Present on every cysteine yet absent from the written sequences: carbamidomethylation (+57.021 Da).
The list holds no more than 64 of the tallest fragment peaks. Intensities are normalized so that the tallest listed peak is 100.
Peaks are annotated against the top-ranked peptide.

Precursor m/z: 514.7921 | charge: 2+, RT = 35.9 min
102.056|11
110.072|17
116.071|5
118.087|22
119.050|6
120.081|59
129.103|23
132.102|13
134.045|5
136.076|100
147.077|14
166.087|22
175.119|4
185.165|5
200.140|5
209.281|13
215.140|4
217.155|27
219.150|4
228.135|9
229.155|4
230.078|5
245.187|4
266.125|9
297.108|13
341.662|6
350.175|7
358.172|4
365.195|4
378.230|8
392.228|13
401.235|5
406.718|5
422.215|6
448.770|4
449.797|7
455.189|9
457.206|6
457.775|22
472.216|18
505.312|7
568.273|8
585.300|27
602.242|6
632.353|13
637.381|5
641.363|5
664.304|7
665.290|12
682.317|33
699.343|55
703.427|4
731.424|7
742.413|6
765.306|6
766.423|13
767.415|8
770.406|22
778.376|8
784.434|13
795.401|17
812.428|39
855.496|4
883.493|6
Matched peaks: 118.09 is y(1); 217.16 is y(2); 358.17 is b(3); 472.22 is b(4); 585.30 is b(5); 699.34 is b(6); 350.18 is b(6)(2+); 812.43 is b(7); 406.72 is b(7)(2+); 455.19 is b(4)-NH3; 568.27 is b(5)-NH3; 682.32 is b(6)-NH3; 341.66 is b(6)-NH3(2+); 795.40 is b(7)-NH3; 784.43 is a(7); 457.21 is internal NDNL
Sequence: KNDNLNIVV, confident, 99%
Modifications: none
Monoisotopic mass: 1027.5662 Da
Intensity explained: 34%
From protein: Dynein light chain (BOX15_Mlig014142g2, A0A267FSA6)
Location: 99-107
Protein's organism: Macrostomum lignano
Termini: one end was not made by the enzyme
Order taken from the database: K1-D3

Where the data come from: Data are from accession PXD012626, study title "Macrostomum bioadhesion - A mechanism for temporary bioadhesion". Sampled organism(s): Macrostomum lignano. Conditions of this sample: strain: DV1; material: tail tissue; extract: deglycosylated. Proteins were proteolysed with Lys-N. MS2 spectra: HCD, acquired on Q Exactive.